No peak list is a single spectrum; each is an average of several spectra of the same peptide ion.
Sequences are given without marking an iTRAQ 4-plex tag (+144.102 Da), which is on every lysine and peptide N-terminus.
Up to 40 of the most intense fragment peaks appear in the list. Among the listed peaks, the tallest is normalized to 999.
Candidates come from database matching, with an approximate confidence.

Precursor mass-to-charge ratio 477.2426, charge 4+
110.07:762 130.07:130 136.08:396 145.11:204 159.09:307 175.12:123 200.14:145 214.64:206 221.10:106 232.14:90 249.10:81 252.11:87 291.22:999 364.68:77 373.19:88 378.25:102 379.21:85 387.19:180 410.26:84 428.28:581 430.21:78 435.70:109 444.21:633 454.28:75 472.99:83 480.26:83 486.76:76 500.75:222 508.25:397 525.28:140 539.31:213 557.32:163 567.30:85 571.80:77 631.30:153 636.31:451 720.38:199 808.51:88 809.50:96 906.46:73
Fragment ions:
  291.22 y1
  428.28 y2
  214.64 y2++
  557.32 y3
  720.38 y4
  906.46 y5
  567.30 y7++
  232.14 b1
  379.21 b2
  508.25 b3
  636.31 b4
  387.19 b5++
  444.21 b6++
  500.75 b7++
  410.26 y2-H2O
  539.31 y3-H2O
  435.70 b6-NH3++
  480.26 a3
  472.99 parent-NH3++++
  252.11 int HN
  110.07 imm. H
  136.08 imm. Y
  159.09 imm. W
  145.11 intact tag
Best match: SFEQHNLWYEHK [0.99]
Modifications: only the fixed ones | Monoisotopic mass: 1904.9413 Da | Backbone bonds with an ion: 11 of 11

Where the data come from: Taxonomy: Plasmodium falciparum. Fragment ions were generated by HCD.